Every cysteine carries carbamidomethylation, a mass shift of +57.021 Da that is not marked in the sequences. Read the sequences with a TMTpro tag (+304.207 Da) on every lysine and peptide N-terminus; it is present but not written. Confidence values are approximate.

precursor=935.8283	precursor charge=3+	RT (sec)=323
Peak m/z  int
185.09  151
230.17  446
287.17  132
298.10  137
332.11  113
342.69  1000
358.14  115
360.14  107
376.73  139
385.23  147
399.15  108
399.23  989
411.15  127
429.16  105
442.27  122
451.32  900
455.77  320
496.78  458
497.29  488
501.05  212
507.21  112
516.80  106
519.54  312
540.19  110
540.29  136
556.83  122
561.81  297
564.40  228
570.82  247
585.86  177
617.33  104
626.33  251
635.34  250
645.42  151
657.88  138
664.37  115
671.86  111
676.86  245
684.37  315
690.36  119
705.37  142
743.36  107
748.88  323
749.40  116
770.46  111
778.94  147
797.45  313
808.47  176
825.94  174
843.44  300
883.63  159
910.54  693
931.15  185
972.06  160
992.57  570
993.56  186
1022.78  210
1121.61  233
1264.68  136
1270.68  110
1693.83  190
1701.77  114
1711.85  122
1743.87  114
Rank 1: HNQIITEETGSAVEPSDEIK (99%)
Mods: only the fixed ones
Elemental formula: C108[13C]14H199N27[15N]4O43
Calculated mass: 2804.4689 Da
Share of listed intensity explained: 60%
Backbone bonds with an ion: 11 of 19
Species: Homo sapiens
Neutral mass: 2804.463 Da
Fragment annotation:
m/z 451.32: y1
m/z 564.40: y2
m/z 808.47: y4
m/z 992.57: y6
m/z 496.78: y6^2
m/z 1121.61: y7
m/z 442.27: b1
m/z 684.37: b3
m/z 342.69: b3^2
m/z 797.45: b4
m/z 399.23: b4^2
m/z 910.54: b5
m/z 455.77: b5^2
m/z 570.82: b7^2
m/z 635.34: b8^2
m/z 497.29: b6-18^2
m/z 561.81: b7-18^2
m/z 626.33: b8-18^2
m/z 676.86: b9-18^2
m/z 705.37: b10-18^2
m/z 748.88: b11-18^2
m/z 185.09: internal PS
m/z 332.11: internal SDE
m/z 360.14: internal TEE
m/z 429.16: internal EPSD

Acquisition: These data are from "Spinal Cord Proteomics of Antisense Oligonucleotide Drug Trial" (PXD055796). The sample material stems from Homo sapiens. Sample details: run type: fraction series; material: spinal cord tissue; extract: high-pH reversed-phase peptide fraction; fraction: 43. Proteins were cut into peptides with trypsin. Acquired on Orbitrap Astral with HCD.